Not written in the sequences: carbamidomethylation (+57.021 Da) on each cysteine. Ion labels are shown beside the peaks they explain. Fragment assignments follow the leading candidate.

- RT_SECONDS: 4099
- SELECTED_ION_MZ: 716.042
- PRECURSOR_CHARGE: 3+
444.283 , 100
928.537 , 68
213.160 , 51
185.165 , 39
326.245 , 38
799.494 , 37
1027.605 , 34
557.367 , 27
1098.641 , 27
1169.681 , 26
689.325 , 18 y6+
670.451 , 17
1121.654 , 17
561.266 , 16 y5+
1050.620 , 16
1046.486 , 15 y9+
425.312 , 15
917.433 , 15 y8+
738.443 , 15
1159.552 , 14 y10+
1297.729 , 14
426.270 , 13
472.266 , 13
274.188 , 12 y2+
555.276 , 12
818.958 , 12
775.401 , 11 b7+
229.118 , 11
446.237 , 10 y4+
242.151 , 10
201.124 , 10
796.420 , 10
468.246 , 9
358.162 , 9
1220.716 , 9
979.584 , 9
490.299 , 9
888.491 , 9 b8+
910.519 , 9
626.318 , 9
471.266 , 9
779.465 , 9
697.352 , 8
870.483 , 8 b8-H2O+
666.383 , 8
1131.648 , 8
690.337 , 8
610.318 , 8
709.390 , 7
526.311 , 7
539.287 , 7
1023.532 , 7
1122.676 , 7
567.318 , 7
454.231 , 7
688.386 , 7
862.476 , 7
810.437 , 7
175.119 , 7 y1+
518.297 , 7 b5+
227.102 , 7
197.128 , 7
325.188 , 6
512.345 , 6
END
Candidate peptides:
1. (-17.03)-QPIPVQELVLEDLQDGDVR, fairly high, 90%
Elemental formula: C94H152N24O33; Matched intensity: 14%; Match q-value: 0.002; Source protein: Neuroepithelial cell-transforming gene 1 protein (NET1, Q7Z628); Organism: Homo sapiens; Measured neutral mass: 2145.104 Da; Order not shown by the fragments: Q1-V5, Q6-E7, D12-L13, G16-D17

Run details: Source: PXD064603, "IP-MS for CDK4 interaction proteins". The sample is from Homo sapiens. Recorded for this sample: strain: HEK-293T; material: cells; genotype: Flag empty vector; treatment: anti-Flag immunoprecipitation; time: 48 h after transfection; extract: Flag M2-agarose pull-down, SDS-PAGE. Digestion protease: trypsin. The instrument was Orbitrap Fusion Lumos, and the fragmentation method was HCD.